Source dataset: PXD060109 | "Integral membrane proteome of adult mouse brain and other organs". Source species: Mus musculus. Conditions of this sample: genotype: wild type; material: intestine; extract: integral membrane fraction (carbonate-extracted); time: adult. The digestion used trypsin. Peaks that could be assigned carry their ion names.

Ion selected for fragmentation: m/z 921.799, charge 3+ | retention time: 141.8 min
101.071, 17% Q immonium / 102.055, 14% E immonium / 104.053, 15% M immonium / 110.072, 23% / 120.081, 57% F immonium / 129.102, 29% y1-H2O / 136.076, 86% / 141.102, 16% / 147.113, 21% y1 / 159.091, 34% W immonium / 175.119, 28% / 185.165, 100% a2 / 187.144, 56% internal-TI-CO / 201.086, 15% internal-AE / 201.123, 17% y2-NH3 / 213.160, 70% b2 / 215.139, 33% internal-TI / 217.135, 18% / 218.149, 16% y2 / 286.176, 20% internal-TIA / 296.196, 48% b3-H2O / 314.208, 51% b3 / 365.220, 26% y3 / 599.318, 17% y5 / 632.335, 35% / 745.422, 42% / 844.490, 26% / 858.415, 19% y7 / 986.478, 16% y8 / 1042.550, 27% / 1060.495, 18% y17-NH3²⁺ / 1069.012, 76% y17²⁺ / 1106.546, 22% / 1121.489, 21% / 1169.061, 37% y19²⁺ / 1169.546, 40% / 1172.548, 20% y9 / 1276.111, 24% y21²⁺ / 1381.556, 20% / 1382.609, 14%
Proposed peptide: IVTIAEPFNTELQLWQMQSFFAK with a sodium ion in place of a proton (+21.982 Da) (unlocalised), probability 90%
Protein match: Glutamyl aminopeptidase (Enpep, P16406); Organism: Mus musculus